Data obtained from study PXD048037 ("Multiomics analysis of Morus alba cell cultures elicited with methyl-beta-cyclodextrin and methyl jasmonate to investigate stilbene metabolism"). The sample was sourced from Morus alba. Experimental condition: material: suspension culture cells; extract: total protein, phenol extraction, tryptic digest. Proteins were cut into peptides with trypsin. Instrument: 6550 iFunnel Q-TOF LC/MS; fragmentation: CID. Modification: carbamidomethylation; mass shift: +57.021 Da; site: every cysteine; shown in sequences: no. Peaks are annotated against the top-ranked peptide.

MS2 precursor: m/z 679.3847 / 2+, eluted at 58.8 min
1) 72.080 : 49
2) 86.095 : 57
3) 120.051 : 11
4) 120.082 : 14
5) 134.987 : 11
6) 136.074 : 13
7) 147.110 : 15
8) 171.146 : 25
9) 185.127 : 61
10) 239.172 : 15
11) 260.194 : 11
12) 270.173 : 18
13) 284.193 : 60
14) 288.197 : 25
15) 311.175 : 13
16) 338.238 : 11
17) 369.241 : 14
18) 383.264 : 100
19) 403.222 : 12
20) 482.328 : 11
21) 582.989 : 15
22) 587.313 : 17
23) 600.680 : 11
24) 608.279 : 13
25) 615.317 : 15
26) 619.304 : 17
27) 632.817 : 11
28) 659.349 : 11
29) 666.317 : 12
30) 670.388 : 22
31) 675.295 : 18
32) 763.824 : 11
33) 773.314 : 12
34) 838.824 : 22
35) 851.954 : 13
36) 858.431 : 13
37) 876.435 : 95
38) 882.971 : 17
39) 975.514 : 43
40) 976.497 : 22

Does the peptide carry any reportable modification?
None.

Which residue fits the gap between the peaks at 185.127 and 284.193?
The observed gap, 99.066, agrees with the residue mass of valine (V), 99.068.

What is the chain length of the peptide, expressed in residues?
The peptide is 13 residues long.

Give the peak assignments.
288.197  y2
403.222  y3
619.304  y5
876.435  y8
975.514  y9
587.313  y11^2
185.127  b2
284.193  b3
383.264  b4
482.328  b5
858.431  y8-H2O
670.388  prec-H2O^2
72.080  immonium V
86.095  immonium L/I

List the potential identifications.
- IAVVVGTVTDDIR: 99%

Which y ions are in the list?
y2, y3, y5, y8, y9 and y11.

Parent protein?
60S ribosomal protein L18-2 (L484_001132, W9RVZ7, Morus notabilis), residues 100 to 112; number of other genes with the same peptide: 1.

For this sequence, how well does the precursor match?
Theoretical m/z 679.3879; mass error -4.7 ppm.